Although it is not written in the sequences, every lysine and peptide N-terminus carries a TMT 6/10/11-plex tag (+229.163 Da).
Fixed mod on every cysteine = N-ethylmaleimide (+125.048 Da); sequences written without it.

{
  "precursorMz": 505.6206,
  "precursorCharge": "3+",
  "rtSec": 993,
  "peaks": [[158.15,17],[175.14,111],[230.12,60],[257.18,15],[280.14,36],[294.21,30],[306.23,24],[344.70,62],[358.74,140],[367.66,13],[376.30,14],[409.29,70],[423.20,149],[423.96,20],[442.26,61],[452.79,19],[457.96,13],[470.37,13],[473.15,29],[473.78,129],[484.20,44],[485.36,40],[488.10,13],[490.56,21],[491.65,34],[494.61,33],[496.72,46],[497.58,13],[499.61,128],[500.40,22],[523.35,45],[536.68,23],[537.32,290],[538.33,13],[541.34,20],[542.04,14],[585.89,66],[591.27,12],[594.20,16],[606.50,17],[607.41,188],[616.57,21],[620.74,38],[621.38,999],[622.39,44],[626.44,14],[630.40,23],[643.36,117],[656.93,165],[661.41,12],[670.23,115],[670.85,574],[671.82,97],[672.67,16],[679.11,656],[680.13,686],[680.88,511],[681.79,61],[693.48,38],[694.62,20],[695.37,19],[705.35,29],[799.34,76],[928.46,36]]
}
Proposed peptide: KEECPAVR
ID confidence: almost certain, 99%
Modified residues: only the fixed ones; Molecular formula: C60[13C]8H113N15[15N]2O19S; Matched intensity: 43%; Bonds covered: 7 of 7; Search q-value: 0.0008; Taxon: Mus musculus; Neutral mass: 1513.840 Da
Peaks accounted for: 621.38: b6++, 670.85: b7++, 537.32: b4++, 423.20: b3++, 358.74: b2++, 499.61: p-H2O+++, 670.23: y5, 175.14: y1, 799.34: y6, 585.89: b5++, 442.26: y4, 928.46: y7, 294.21: b1++

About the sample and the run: Sample species: Mus musculus. The proteins underwent trypsin digestion. Setup: LTQ Orbitrap Velos, CID. The fragment scans are low resolution (about ±0.5 m/z).